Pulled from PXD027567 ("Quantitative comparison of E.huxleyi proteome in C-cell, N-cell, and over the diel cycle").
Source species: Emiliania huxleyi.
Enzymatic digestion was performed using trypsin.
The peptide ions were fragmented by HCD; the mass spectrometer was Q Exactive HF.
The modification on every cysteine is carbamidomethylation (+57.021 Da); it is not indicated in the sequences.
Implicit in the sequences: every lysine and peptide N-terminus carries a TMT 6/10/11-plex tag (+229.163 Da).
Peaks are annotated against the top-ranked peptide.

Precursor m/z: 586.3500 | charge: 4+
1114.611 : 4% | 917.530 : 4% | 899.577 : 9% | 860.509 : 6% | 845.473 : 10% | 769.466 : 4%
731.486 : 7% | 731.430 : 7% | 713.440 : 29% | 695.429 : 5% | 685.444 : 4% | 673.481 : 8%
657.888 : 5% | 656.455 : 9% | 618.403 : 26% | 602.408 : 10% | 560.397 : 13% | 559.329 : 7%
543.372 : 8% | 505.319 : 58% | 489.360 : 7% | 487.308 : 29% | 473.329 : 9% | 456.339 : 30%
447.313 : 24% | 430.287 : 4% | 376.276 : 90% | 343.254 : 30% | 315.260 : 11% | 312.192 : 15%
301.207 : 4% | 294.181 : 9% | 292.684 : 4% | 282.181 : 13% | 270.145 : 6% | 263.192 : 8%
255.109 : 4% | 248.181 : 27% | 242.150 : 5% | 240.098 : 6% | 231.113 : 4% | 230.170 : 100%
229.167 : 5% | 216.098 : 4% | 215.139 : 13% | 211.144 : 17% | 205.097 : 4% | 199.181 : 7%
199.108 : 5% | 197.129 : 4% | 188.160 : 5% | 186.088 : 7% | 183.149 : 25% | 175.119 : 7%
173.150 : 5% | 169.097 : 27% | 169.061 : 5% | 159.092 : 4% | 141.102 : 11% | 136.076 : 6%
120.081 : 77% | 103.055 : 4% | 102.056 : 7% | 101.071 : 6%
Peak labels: 376.276 = y1 +K | 505.319 = y2 +E | 618.403 = y3 +I | 731.486 = y4 +L | 899.577 = y6 +PA | 343.254 = b1 +L | 456.339 = b2 +I | 713.440 = b4 +EQ | 860.509 = b5 +F | 917.530 = b6 +G | 487.308 = y2-18 | 695.429 = b4-18 | 1114.611 = b8-18 | 315.260 = a1 | 685.444 = a4 | 141.102 = internal PA-28 | 169.097 = internal PA | 183.149 = internal PL-28 | 197.129 = internal LT-18 | 199.108 = internal TP | 205.097 = internal FG | 211.144 = internal PL | 215.139 = internal LT | 216.098 = internal SQ | 270.145 = internal TPA | 282.181 = internal PAL | 294.181 = internal PLT-18 | 312.192 = internal PLT | 101.071 = imm Q | 102.056 = imm E | 120.081 = imm F | 230.170 = tag ion
Proposed peptides:
1. LIEQFGSQPLTPALIEK (99%)
Modifications: only the fixed ones
Share of listed intensity explained: 74%
Precursor neutral mass: 2341.371 Da
Order not shown by the fragments: E3-Q4, S7-T11, P12-A13
Probably mixed in: ISGPFNLQLLAK (3+, m/z 587.04): 430.287 = b2 | 447.313 = y2 | 560.397 = y3 | 673.481 = y4 | 731.430 = b5 | 845.473 = b6